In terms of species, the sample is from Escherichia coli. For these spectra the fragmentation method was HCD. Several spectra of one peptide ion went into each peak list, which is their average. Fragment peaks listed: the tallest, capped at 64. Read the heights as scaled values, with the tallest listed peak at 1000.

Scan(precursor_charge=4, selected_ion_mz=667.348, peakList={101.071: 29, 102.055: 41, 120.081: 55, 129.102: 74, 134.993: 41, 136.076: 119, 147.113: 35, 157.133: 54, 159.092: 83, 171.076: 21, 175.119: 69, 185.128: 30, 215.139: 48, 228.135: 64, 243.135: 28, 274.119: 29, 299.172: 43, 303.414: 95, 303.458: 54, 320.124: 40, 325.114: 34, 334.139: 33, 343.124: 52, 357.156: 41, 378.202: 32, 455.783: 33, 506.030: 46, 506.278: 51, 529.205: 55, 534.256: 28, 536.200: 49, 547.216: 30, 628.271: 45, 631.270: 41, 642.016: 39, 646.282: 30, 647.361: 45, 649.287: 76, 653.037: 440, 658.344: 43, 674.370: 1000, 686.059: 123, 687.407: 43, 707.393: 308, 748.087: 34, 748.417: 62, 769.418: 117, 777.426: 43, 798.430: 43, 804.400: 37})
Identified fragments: {"175.119": "y1 +R", "455.783": "y9++", "642.016": "y17+++", "674.370": "y18+++ +P", "707.393": "y19+++ +V", "769.418": "y20+++ +W", "798.430": "y21+++ +S", "547.216": "b5", "646.282": "b6 +V", "343.124": "b4-H2O", "529.205": "b5-H2O", "628.271": "b6-H2O", "215.139": "internal IE-CO", "243.135": "internal IE", "274.119": "internal SW", "102.055": "immonium E", "159.092": "immonium W"}
Proposed peptide: GDTSWVPPEM[Oxidation]IERIEVLRGPAAAR (prob. 0.90)
Monoisotopic mass: 2665.3646 Da
Matched intensity: 50%
Cleavages seen: 7 of 23
Protein: Ferrienterobactin receptor (fepA, P05825)
Order taken from the database: G1-T3, P8-E15, V16-A23